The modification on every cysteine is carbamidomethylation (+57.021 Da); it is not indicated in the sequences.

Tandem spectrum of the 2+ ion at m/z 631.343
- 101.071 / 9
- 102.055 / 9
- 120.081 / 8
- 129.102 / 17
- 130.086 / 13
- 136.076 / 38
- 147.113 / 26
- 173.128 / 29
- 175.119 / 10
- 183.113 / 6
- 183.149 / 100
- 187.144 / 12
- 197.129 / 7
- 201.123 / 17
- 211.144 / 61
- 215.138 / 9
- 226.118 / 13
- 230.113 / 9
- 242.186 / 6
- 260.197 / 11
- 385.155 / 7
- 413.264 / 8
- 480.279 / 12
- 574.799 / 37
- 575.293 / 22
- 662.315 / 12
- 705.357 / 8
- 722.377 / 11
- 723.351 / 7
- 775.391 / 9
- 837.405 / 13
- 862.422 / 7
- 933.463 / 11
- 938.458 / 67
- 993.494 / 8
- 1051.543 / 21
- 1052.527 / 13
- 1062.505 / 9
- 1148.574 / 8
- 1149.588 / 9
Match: LPITDQNGYLK (99%)
Molecular formula: C57H92N14O18 | Monoisotopic mass: 1260.6714 Da | Intensity explained: 70% | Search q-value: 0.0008 | Stretches of unproven order: Q6-N7, G8-Y9
Assignments: {"immonium Q": 101.071, "y1-H2O": 129.102, "y1-NH3": 130.086, "immonium Y": 136.076, "y1": 147.113, "a2": 183.149, "int IT-CO": 187.144, "int IT-H2O": 197.129, "b2": 211.144, "int IT": 215.138, "y2-H2O": 242.186, "y2": 260.197, "y4": 480.279, "y10²⁺": 574.799, "y6-NH3": 705.357, "y6": 722.377, "y7": 837.405, "y8": 938.458, "y9": 1051.543, "y10": 1148.574, "y10 iso1": 1149.588}

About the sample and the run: Digested with trypsin. These are HCD spectra acquired on Q Exactive HF.